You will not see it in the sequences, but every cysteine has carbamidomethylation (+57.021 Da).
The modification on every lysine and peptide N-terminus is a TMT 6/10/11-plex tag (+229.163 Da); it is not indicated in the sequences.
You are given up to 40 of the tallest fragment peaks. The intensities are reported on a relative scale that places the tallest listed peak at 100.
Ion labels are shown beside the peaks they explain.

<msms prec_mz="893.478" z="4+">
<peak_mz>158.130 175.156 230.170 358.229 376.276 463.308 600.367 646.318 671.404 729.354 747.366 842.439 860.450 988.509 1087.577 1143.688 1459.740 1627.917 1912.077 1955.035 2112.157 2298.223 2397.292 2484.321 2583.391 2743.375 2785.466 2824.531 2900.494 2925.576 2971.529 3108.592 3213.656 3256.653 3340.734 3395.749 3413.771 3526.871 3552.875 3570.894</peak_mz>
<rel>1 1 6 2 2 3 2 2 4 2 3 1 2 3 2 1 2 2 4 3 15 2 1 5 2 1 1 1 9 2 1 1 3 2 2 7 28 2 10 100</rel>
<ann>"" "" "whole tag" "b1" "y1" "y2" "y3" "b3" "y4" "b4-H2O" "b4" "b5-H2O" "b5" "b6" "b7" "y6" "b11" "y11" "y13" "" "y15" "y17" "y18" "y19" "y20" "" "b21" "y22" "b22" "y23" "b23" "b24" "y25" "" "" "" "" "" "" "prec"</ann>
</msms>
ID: QCQTLQVSVADAEQRGENALKDAHSK
Estimated probability: 0.99
Could also be: n/a
Chemical formula: C141[13C]12H255N42[15N]3O50S
Calculated monoisotopic mass: 3569.8829 Da
Bonds covered: 17 of 25
From protein: Keratin, type II cytoskeletal 4 (KRT4, P19013)
Protein positions: 375-400
Organism: Homo sapiens
Precursor neutral mass: 3569.883 Da
Stretches of unproven order: C2-Q3, A10-D11, A12-E13, Q14-R15, G16-L20

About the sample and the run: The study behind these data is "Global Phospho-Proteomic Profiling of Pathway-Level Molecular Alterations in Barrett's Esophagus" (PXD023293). The sample material stems from Homo sapiens. Experimental condition: material: esophageal biopsy; multiplexed: Barrett's esophagus, paired adjacent normal and non-Barrett's control biopsies. The protease used was trypsin. These spectra were measured on Q Exactive HF-X. Where isotope peaks gave a fragment's charge, it was converted to its singly charged m/z.